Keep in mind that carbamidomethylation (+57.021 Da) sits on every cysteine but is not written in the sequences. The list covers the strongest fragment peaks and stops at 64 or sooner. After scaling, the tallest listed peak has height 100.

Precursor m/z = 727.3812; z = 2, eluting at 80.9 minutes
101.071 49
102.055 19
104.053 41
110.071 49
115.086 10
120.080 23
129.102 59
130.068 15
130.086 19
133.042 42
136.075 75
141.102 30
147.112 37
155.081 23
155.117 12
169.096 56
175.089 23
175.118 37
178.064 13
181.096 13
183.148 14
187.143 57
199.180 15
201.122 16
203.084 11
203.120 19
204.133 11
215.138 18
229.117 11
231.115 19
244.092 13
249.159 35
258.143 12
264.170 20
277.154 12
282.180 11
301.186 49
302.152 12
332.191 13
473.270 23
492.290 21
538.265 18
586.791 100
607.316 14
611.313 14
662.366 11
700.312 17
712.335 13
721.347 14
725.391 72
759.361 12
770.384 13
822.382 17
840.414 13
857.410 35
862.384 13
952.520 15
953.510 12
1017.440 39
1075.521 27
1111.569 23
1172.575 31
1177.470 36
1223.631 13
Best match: APLPPGVSMMPTQK
P(correct): 0.90
Precursor neutral mass: 1452.748 Da
Order taken from the database: A1-P2, P5-V7, S8-M10, P11-Q13
Fragment matches:
imm. Q 101.071
imm. M 104.053
y1-H2O 129.102
y1-NH3 130.086
a2 141.102
y1 147.112
b2 169.096
y2-NH3 258.143
b3-H2O 264.170
b3 282.180
y4 473.270
y10 2+ 538.265
y11 2+ 586.791
y7 822.382
y10 1075.521
y11 1172.575

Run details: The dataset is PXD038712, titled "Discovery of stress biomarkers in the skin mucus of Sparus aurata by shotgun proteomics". The sample under study is from Sparus aurata. Peptides were produced with trypsin as the protease. MS used: Q Exactive.